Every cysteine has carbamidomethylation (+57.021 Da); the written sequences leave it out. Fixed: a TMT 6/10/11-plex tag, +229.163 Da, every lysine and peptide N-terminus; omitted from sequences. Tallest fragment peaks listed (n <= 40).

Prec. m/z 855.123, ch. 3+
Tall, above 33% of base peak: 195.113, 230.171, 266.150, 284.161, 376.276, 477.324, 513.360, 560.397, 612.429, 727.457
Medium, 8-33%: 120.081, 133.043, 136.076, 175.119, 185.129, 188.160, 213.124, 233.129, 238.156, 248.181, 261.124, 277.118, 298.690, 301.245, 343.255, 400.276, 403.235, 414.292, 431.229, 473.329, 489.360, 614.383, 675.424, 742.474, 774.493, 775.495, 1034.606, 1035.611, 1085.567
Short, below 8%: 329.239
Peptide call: LAVVDENDTCLVYDIHTK [99%]
Modifications: only the fixed ones
Molecular formula: C107[13C]8H185N25[15N]2O36S
Bonds covered: 9 of 17
Peak identities: tag ion (230.171), y1 (376.276), b5 (727.457), y2 (477.324), b3 (513.360), b4 (612.429), Y immonium (136.076), y3 (614.383), b8 (1085.567), b2 (414.292), b1 (343.255), C(cam) immonium (133.043), y3-H2O++ (298.690)

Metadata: Material from Mus musculus was analysed. The peptides come from proteins digested with trypsin. Instrument used: Orbitrap Fusion Lumos.